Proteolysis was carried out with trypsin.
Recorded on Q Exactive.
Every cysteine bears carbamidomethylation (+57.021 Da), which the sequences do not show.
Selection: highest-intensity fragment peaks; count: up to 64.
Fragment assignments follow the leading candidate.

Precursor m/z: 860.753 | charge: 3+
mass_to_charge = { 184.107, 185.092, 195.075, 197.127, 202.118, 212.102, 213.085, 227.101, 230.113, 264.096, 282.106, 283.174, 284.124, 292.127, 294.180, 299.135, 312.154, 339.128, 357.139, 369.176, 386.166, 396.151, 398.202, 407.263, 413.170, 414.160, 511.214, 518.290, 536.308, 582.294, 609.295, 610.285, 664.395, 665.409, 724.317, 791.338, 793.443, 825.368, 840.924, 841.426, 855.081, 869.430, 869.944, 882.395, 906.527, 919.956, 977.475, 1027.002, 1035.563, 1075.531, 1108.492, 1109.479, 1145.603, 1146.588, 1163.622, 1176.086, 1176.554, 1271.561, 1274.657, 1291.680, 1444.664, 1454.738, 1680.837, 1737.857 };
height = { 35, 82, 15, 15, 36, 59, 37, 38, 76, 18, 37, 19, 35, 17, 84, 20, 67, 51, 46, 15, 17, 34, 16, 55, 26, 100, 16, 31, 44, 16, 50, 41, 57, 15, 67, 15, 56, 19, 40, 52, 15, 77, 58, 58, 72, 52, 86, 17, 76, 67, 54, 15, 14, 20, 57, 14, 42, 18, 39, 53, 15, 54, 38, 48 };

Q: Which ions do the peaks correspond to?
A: 197.127 -> internal PV | 202.118 -> a2 | 212.102 -> b2-H2O | 213.085 -> b2-NH3 | 227.101 -> internal PE | 230.113 -> b2 | 284.124 -> internal GPE | 292.127 -> internal YQ | 294.180 -> y2 | 299.135 -> b3-H2O | 312.154 -> internal PVD | 357.139 -> b4-NH3 | 369.176 -> internal GPVD | 386.166 -> internal QQE | 407.263 -> y3 | 413.170 -> b5-H2O | 414.160 -> b5-NH3 | 511.214 -> b6-NH3 | 518.290 -> y8²⁺ | 536.308 -> y4 | 609.295 -> b7-H2O | 610.285 -> b7-NH3 | 664.395 -> y5 | 724.317 -> b8-H2O | 793.443 -> y6 | 825.368 -> b9-H2O | 840.924 -> y13²⁺ | 841.426 -> y13²⁺ iso1 | 855.081 -> precursor-NH3³⁺ | 869.430 -> y14²⁺ | 882.395 -> b10-H2O | 906.527 -> y7 | 919.956 -> y15²⁺ | 977.475 -> y16²⁺ | 1027.002 -> y17²⁺ | 1035.563 -> y8 | 1075.531 -> y18²⁺ | 1108.492 -> b12-H2O | 1109.479 -> b12-NH3 | 1145.603 -> y9-H2O | 1146.588 -> y9-NH3 | 1163.622 -> y9 | 1176.086 -> y21²⁺ | 1271.561 -> b13-H2O | 1274.657 -> y10-NH3 | 1291.680 -> y10 | 1454.738 -> y11 | 1680.837 -> y13 | 1737.857 -> y14

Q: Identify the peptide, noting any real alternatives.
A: {"QTSGGPVDTGPEYQQELEKELFK": "very high, 99%"}